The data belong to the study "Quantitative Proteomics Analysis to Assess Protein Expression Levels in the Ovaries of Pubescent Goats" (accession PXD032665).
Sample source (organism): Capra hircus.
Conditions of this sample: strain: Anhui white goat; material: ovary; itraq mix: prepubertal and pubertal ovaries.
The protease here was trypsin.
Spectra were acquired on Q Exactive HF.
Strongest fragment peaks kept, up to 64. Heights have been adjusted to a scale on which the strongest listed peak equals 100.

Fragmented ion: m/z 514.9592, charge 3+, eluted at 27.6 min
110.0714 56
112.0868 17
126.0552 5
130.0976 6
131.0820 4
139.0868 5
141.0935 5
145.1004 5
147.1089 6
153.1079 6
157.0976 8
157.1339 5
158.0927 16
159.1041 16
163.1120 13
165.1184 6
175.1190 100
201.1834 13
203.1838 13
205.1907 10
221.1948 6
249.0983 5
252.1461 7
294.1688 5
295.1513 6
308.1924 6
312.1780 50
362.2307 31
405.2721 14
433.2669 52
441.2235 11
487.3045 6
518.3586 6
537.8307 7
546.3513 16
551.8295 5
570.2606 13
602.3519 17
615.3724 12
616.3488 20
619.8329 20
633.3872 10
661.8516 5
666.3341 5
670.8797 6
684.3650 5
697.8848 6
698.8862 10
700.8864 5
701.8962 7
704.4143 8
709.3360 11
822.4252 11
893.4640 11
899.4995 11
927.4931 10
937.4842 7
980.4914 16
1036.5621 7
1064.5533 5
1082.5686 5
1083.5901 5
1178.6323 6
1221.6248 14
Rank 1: (+304.21)-GALSALREEHR
Assignment confidence: 99%
Also possible: none close
Mods: an iTRAQ 8-plex tag on the N-terminus; Elemental formula: C58[13C]7H111N22[15N]O20; Calculated mass: 1541.8581 Da; Mass error: -1.5 ppm; Intensity explained: 62%; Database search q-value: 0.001; Protein match: Hepatocyte growth factor-regulated tyrosine kinase substrate (HGS, A0A8C2S6L2); Location: 481-491; Organism: Capra hircus; Precursor neutral mass: 1541.856 Da; Residues the ladder does not order: L6-R7
Interpreted peaks:
175.1190,y(1)+
312.1780,y(2)+
441.2235,y(3)+
570.2606,y(4)+
362.2307,b(1)+
433.2669,b(2)+
546.3513,b(3)+
633.3872,b(4)+
704.4143,b(5)+
487.3045,b(7)++
551.8295,b(8)++
616.3488,b(9)++
158.0927,y(1)-NH3+
294.1688,y(2)-H2O+
295.1513,y(2)-NH3+
709.3360,y(5)-NH3+
822.4252,y(6)-NH3+
893.4640,y(7)-NH3+
980.4914,y(8)-NH3+
615.3724,b(4)-H2O+
405.2721,a(2)+
518.3586,a(3)+
110.0714,imm(H)
112.0868,imm(R-NH3)